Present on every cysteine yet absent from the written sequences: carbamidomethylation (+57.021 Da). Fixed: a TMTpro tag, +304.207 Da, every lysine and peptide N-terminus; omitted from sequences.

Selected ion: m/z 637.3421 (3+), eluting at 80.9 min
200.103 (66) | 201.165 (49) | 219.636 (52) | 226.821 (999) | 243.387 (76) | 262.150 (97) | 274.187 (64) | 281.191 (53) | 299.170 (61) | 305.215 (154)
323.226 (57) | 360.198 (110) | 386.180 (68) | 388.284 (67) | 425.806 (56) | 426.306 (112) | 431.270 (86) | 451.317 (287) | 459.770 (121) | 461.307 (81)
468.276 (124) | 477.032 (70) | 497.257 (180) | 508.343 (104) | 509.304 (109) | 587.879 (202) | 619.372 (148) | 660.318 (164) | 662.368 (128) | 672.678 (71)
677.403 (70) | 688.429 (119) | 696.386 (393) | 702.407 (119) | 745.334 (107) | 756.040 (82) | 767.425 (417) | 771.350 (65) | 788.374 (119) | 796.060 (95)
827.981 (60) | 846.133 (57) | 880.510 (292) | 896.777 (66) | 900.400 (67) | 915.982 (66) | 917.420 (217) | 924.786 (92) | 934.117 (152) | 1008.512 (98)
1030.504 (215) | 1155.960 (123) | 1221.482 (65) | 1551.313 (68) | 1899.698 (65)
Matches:
- YLDAILEQYHQGR, probability 99%
Elemental formula: C80[13C]7H133N21[15N]2O25; Calculated monoisotopic mass: 1909.0019 Da; Cleavages seen: 9 of 12; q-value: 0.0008; Precursor neutral mass: 1909.004 Da
Marked peaks:
305.215 cleaved tag
360.198 y(3)
386.180 y(6)-NH3^2
468.276 b(1)
497.257 y(4)
660.318 y(5)
696.386 b(3)
767.425 b(4)
771.350 y(6)-NH3
788.374 y(6)
880.510 b(5)
900.400 y(7)-NH3
917.420 y(7)
1030.504 y(8)

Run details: The protease here was trypsin. Spectra from Orbitrap Fusion Lumos.